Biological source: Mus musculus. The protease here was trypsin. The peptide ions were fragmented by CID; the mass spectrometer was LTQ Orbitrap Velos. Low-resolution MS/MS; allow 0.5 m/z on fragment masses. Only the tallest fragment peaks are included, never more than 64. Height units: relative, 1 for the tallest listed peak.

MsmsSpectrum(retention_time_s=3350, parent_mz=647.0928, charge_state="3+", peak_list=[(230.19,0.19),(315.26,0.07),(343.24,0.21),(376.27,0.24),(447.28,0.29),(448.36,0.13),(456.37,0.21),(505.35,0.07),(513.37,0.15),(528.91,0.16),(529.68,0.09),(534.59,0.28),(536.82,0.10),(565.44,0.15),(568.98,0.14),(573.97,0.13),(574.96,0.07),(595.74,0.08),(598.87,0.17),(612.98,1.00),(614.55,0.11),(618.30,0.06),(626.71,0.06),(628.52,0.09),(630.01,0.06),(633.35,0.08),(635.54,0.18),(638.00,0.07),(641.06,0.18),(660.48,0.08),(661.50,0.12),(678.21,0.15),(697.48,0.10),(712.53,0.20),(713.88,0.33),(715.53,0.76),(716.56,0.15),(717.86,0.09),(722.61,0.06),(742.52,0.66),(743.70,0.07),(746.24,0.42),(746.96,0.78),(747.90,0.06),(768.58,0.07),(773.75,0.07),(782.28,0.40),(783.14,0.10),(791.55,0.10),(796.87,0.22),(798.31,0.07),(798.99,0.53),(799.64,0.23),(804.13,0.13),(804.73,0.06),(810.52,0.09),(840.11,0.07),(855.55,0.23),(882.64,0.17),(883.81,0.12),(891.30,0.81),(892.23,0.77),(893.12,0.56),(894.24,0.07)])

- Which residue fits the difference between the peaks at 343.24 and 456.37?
  Observed 113.13, residue mass 113.08, matched to leucine or isoleucine (L/I).

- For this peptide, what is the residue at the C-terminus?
  Lysine, written K.

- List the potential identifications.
  * [+229.1629]-LIGPSLGK[+229.1629]PLEK[+229.1629]: 0.99

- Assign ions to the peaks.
  612.98 -> b(8) 2+; 715.53 -> y(4); 742.52 -> y(10) 2+; 798.99 -> y(11) 2+; 782.28 -> b(11) 2+; 713.88 -> y(9) 2+; 376.27 -> y(1); 456.37 -> b(2); 343.24 -> b(1); 565.44 -> y(6) 2+; 716.56 -> y(4) isotope; 513.37 -> b(3); 661.50 -> b(9) 2+; 536.82 -> y(5) 2+; 697.48 -> b(5); 717.86 -> b(10) 2+; 810.52 -> b(6); 315.26 -> a(1); 505.35 -> y(2); 618.30 -> y(3)

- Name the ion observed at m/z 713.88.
  The ion y(9) 2+ gives the peak at m/z 713.88; it corresponds to the last 9 residues (PSLGKPLEK), charge 2+.

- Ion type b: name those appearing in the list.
  b1, b2, b3, b5, b6, b8, b9, b10 and b11.

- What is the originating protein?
  Rab3 GTPase-activating protein catalytic subunit (Rab3gap1, Q80UJ7), residues 39 to 50.